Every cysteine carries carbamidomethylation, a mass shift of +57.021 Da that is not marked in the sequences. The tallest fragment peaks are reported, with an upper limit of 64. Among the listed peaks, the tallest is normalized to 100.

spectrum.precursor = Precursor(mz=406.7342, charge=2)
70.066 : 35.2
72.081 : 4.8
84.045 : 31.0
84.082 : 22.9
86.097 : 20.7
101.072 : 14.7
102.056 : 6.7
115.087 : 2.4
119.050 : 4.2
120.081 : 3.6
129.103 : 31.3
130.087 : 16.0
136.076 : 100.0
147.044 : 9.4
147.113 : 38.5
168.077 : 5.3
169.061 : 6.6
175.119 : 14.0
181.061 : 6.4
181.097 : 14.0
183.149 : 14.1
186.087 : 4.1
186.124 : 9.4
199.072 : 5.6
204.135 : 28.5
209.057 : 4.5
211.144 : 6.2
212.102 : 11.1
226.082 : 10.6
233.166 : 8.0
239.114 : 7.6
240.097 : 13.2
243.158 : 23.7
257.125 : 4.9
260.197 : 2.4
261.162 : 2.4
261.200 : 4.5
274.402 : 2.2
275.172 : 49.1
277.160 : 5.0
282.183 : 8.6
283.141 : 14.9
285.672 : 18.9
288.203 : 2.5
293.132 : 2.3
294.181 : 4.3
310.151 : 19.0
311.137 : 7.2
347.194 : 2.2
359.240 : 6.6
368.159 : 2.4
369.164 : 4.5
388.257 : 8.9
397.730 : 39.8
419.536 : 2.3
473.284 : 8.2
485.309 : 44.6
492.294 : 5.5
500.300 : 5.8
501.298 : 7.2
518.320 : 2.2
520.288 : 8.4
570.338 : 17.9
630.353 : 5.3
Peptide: QGAAPIAGK
P(correct): 99%
Alternatives: nothing close
PTMs: none | Molecular formula: C35H61N11O11 | Calculated monoisotopic mass: 811.4552 Da | Error: -1.7 ppm | Explained intensity: 61% | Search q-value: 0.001 | Source protein: V-type proton ATPase subunit H (VhaSFD, Q9V3J1) | Protein positions: 459-467 | Measured neutral mass: 811.454 Da
Fragment ions:
275.172	y3
485.309	y5
397.730	precursor-H2O²⁺
147.113	y1
70.066	imm P
129.103	y1-H2O
84.045	imm Q-NH3
204.135	y2
243.158	y5²⁺
84.082	imm K-NH3
86.097	imm L/I
310.151	b4-H2O
130.087	y1-NH3
101.072	a1
183.149	int PI-CO
240.097	b3-NH3
186.124	y2-H2O
388.257	y4
282.183	int API
520.288	b6-H2O
239.114	b3-H2O
311.137	b4-NH3
169.061	b2-NH3
211.144	int PI
168.077	b2-H2O
257.125	b3
186.087	b2

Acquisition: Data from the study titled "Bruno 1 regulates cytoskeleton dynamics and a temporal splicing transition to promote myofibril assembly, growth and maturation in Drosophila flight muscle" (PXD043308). The origin of the sample is Drosophila melanogaster. Sample conditions: material: flight muscle. Protease used: trypsin. Fragmentation by HCD; spectra measured on Q Exactive HF.